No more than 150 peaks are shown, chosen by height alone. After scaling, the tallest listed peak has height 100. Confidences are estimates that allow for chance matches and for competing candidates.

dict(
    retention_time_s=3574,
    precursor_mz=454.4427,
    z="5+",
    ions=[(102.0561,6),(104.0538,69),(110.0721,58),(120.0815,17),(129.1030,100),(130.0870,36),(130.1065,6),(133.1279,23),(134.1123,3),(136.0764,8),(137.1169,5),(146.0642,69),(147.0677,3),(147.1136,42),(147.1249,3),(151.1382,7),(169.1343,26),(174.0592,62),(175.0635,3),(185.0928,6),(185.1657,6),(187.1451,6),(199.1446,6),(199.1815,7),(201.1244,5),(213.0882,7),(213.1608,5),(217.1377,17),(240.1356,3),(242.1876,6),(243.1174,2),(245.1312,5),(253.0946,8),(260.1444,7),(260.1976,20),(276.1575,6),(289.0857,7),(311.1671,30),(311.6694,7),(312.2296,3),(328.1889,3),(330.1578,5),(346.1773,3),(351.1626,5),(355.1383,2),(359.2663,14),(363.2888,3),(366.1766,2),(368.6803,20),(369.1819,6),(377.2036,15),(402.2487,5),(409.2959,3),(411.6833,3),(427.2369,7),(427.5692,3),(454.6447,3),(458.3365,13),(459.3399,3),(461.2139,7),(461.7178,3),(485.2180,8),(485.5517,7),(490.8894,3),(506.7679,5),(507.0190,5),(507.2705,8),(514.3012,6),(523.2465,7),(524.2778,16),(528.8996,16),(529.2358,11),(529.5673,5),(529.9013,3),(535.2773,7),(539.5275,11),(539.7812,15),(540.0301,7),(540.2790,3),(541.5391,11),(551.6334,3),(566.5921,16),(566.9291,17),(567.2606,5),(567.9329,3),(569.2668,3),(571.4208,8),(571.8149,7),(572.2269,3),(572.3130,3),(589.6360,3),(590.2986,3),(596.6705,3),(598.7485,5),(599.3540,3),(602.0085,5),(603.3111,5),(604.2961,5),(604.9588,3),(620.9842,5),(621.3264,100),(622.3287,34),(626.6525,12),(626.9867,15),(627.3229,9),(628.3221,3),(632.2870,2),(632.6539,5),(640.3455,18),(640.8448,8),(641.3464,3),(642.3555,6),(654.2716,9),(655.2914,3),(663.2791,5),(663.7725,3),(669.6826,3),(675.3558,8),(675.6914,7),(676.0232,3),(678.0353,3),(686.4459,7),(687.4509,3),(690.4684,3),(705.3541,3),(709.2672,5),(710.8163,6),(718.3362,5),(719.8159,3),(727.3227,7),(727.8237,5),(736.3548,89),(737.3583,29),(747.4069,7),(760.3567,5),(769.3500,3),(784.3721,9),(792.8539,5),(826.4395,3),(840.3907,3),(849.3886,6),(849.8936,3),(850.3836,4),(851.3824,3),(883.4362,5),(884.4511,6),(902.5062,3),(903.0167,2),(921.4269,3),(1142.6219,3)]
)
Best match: LMKEDGTTLHDGFHDLVVLK
Est. probability: 0.99
Calculated mass: 2267.1620 Da | Error: +6.7 ppm | Cleavages seen: 14 of 19 | Protein match: Dedicator of cytokinesis protein 2 (DOCK2, Q92608) | Species: Homo sapiens | Observed mass: 2267.177 Da | Order taken from the database: L1-M2, G6-T7, T8-L9, G12-H14
Peak assignments: immonium E 102.0561, immonium M 104.0538, immonium H 110.0721, immonium F 120.0815, y1-H2O 129.1030, y1-NH3 130.0870, y1-H2O iso1 130.1065, y1 147.1136, a2 217.1377, y2-H2O 242.1876, b2 245.1312, y2 260.1976, internal-LVV 312.2296, internal-DLV 328.1889, y3 359.2663, internal-LHD 366.1766, y11+++ 427.2369, y11+++ iso1 427.5692, y4 458.3365, y4 iso1 459.3399, y9++ 514.3012, b15+++ 566.5921, b15+++ iso1 566.9291, b15+++ iso2 567.2606, y5 571.4208, y10++ 571.8149, y10++ iso1 572.3130, y16+++ 589.6360, b16+++ 604.2961, y17+++ 632.6539, y11++ 640.3455, y11++ iso1 640.8448, y11++ iso2 641.3464, y18+++ 675.3558, y18+++ iso1 675.6914, y18+++ iso2 676.0232, y6 686.4459, y6 iso1 687.4509, y13++ 747.4069, y15++ 826.4395, b15-H2O++ 840.3907, b15++ 849.3886, b15++ iso1 849.8936, y10 1142.6219

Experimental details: Sample source (organism): Homo sapiens. Sample conditions: extract: whole proteome; method: triplex SILAC (light/medium/heavy), basic reversed-phase fractionation, Q Exactive; silac mix: light DMSO, medium lenalidomide 1 uM, heavy lenalidomide 10 uM; fraction: 14. Protein digestion was performed with trypsin. Fragmentation technique: HCD.